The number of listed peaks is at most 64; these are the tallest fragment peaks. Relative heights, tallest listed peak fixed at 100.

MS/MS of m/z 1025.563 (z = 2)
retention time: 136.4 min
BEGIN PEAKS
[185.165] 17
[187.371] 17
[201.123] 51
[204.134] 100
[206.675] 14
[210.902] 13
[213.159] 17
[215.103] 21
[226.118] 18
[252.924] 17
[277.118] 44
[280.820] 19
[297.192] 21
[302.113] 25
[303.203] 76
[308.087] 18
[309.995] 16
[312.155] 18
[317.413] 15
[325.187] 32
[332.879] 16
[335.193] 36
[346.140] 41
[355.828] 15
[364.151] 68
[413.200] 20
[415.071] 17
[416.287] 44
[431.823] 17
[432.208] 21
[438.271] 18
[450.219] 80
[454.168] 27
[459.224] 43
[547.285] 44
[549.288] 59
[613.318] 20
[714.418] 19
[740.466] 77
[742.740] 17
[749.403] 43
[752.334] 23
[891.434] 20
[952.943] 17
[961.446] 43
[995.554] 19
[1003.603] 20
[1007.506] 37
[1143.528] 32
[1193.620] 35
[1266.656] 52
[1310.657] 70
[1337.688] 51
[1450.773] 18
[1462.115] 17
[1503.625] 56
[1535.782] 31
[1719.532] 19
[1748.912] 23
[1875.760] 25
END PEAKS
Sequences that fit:
#1 VTLSETLLHSNDPGAVLVGK (high)
Molecular formula: C90H152N24O30
Theoretical neutral mass: 2049.1106 Da
Intensity explained: 31%
Backbone bonds with an ion: 7 of 19
Protein: LipD protein, putative (CT2049, Q8KAV2)
Species: Chlorobaculum tepidum
Neutral mass: 2049.111 Da
Order not shown by the fragments: V1-T2, L3-L8, H9-D12, P13-A15, G19-K20
Explained peaks: 201.123 (b2+), 204.134 (y2+), 226.118 (internal PGA), 303.203 (y3+), 325.187 (internal PGAV), 416.287 (y4+), 438.271 (internal PGAVL), 454.168 (internal HSND), 613.318 (b6-H2O+), 740.466 (y8+), 1193.620 (y12+), 1310.657 (b12+), 1535.782 (b15+)

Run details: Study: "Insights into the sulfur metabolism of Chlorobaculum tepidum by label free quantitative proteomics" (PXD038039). Derived from Chlorobaculum tepidum TLS. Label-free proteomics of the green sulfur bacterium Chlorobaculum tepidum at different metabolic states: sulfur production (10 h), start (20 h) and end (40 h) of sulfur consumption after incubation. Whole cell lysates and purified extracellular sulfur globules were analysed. Enzyme used for proteolysis: trypsin. Precursor fragmentation: HCD.